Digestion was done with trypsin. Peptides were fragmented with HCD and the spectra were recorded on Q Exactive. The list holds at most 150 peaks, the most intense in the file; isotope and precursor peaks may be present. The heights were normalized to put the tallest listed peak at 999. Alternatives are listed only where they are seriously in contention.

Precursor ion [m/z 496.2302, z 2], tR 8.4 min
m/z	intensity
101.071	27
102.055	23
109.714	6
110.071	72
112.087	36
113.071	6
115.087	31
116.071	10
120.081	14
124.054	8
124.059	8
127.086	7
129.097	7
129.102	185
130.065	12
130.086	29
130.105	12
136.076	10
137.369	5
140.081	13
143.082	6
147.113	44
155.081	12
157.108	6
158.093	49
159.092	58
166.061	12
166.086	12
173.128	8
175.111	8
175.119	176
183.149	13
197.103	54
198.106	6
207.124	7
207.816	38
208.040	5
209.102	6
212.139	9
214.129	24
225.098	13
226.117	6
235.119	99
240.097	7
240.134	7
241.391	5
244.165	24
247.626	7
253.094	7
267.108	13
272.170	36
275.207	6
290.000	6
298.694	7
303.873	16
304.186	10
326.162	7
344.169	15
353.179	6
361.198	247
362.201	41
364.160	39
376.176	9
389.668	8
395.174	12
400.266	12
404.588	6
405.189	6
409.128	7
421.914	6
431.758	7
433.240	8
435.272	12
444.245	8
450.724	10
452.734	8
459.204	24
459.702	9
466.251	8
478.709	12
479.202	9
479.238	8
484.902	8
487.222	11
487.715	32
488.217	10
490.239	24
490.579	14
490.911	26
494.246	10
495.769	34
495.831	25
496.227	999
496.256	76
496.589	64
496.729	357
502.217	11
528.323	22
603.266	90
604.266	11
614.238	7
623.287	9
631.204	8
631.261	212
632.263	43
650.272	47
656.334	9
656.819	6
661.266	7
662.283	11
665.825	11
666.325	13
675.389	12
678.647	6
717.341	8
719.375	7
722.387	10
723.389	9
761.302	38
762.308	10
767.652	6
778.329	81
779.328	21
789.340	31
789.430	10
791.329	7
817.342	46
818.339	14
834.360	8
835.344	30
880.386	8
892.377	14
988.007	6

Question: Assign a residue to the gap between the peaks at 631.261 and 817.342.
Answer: The two peaks differ by 186.081; this matches tryptophan (W), residue mass 186.079.

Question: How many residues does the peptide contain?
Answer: Number of residues: 7.

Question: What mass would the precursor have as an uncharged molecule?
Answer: 990.446 Da [(m/z − 1.00728) × 2].

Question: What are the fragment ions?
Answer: 175.119 y1 +R, 361.198 y2 +W, 490.239 y3 +E, 650.272 y4 +C(cam), 778.329 y5 +Q, 389.668 y5 2+, 214.129 b2 +GR, 502.217 b4 +QC(cam), 631.261 b5 +E, 817.342 b6 +W, 157.108 y1-H2O, 158.093 y1-NH3, 344.169 y2-NH3, 632.263 y4-H2O, 761.302 y5-NH3, 459.204 y6-NH3 2+, 197.103 b2-NH3, 614.238 b5-NH3, 603.266 a5, 789.340 a6, 487.222 parent-H2O 2+, 487.715 parent-NH3 2+, 496.227 parent 2+, 101.071 immonium Q, 102.055 immonium E, 112.087 immonium R-NH3, 159.092 immonium W, 198.106 b2-NH3 isotope, 362.201 y2 isotope, 459.702 y6-NH3 2+ isotope, 488.217 parent-NH3 2+ isotope, 496.729 parent 2+ isotope, 604.266 a5 isotope, 762.308 y5-NH3 isotope, 779.328 y5 isotope, 818.339 b6 isotope

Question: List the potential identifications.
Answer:
1. GRQC(cam)EWR: confident, 99%

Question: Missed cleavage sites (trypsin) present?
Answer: 1 missed, following R2.